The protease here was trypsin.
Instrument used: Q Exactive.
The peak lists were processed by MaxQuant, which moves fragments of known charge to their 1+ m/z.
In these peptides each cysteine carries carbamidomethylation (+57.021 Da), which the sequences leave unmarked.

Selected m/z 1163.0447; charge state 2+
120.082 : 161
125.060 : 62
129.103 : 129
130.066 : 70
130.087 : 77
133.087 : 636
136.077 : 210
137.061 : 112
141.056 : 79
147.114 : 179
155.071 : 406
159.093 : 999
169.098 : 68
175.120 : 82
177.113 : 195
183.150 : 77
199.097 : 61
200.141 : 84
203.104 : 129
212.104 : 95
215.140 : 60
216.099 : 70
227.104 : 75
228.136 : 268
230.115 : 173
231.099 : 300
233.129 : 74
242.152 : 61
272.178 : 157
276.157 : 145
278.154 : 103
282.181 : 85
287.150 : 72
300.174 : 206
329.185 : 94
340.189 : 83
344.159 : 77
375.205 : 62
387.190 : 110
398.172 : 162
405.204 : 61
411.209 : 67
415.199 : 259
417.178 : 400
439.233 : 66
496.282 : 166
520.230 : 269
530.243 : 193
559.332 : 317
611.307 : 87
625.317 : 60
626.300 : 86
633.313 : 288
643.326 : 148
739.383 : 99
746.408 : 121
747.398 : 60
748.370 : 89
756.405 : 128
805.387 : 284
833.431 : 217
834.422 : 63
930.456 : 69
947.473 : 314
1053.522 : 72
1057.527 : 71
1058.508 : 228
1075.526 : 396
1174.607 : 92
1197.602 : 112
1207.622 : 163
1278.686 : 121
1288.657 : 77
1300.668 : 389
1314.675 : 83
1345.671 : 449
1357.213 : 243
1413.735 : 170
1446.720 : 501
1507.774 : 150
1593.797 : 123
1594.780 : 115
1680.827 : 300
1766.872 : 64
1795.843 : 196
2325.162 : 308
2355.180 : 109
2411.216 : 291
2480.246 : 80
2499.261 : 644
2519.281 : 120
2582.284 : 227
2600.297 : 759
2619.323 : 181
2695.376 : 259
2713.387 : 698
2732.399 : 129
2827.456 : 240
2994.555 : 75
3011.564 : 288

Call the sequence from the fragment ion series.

Taking the precursor at m/z 1163.0447 with its charge of 2+, we get a neutral mass of 2324.075 Da.

y fragments, read from the C-terminus, starting with one water and one proton (19.018):
y1 147.114: +128.096 = K
y2 276.157: +129.043 = E
y3 405.204: +129.047 = E
y4 520.230: +115.026 = D
y5 633.313: +113.083 = L/I
y6 746.408: +113.095 = L/I
y7 833.431: +87.023 = S
y8 947.473: +114.042 = N
y9 1075.526: +128.053 = Q
y10 1174.607: +99.081 = V
y11 1288.657: +114.050 = N
y12 1345.671: +57.014 = G
y13 1446.720: +101.049 = T
y14 1593.797: +147.077 = F
y15 1680.827: +87.030 = S
y16 1795.843: +115.016 = D
The gap from the last y ion to the whole peptide (MH+) is 529.24, which corresponds to a gap, left open

The b ions, taken from the N-terminus, build up from a proton (1.007):
b2 231.099: +230.092 = tentatively E + T, or M + V, order unknown
b3 417.178: +186.079 = W

The complement of y 1795.843 lies 113.07 from b 417.178: L/I

From these steps alone: <gap 230.092>WLDSFTGNVQNSLLDEEK. L stands for leucine or isoleucine, which have the same mass.

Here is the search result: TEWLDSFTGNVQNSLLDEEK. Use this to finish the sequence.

Gap 230.092 -> TE (230.090)
Its calculated mass is 2324.081 Da, and the precursor gives 2324.075.

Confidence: 0.99
Fragment ions: 120.082 -> imm(F), 129.103 -> y1-18, 130.087 -> y1-17, 147.114 -> y1, 159.093 -> imm(W), 203.104 -> a2, 231.099 -> b2, 276.157 -> y2, 387.190 -> y3-18, 405.204 -> y3, 415.199 -> int WLD, 417.178 -> b3, 520.230 -> y4, 633.313 -> y5, 746.408 -> y6, 833.431 -> y7, 930.456 -> y8-17, 947.473 -> y8, 1057.527 -> y9-18, 1058.508 -> y9-17, 1075.526 -> y9, 1174.607 -> y10, 1288.657 -> y11, 1345.671 -> y12, 1446.720 -> y13, 1593.797 -> y14, 1680.827 -> y15, 1795.843 -> y16